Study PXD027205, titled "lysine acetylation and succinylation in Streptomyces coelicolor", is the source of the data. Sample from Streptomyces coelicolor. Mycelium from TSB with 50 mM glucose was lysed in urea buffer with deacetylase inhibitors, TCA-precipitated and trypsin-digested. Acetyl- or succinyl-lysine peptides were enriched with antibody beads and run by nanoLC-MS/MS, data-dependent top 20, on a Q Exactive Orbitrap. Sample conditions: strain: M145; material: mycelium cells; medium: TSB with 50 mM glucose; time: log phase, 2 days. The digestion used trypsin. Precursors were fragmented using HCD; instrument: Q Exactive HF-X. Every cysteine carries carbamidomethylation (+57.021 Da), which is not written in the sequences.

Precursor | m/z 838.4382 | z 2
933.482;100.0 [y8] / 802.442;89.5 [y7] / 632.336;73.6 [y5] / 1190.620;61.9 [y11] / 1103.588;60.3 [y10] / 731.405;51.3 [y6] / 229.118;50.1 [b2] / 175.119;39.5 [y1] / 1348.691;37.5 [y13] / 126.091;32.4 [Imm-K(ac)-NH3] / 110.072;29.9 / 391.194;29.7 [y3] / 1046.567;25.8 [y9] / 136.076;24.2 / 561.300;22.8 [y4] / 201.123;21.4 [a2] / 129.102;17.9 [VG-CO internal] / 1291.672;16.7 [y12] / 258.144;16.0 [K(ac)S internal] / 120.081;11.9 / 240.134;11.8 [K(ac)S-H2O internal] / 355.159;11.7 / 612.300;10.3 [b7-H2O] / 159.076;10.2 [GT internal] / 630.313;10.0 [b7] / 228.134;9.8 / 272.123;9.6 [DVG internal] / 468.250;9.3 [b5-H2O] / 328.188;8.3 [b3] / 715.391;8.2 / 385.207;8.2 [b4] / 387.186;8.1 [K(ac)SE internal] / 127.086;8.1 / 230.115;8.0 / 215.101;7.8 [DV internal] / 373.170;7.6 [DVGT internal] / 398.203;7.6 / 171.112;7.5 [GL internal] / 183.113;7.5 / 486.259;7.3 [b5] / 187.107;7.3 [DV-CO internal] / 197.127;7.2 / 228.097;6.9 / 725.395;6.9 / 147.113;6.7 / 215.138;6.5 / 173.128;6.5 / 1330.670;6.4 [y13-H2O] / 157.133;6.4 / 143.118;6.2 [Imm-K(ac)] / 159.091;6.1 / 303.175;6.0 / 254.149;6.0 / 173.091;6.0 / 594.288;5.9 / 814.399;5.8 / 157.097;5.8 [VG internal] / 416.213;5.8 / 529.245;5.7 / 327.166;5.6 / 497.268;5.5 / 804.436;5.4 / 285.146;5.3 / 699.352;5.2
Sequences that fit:
  LDVGTSGLMAVAK(ac)SER | 0.99
Molecular formula: C70H122N20O25S
Matched intensity: 78%
Bond coverage: 13 of 15
Protein: Pseudouridine synthase (SCO2073, Q9S2X8)
Residues: 142-157
Protein's organism: Streptomyces coelicolor
Measured neutral mass: 1674.862 Da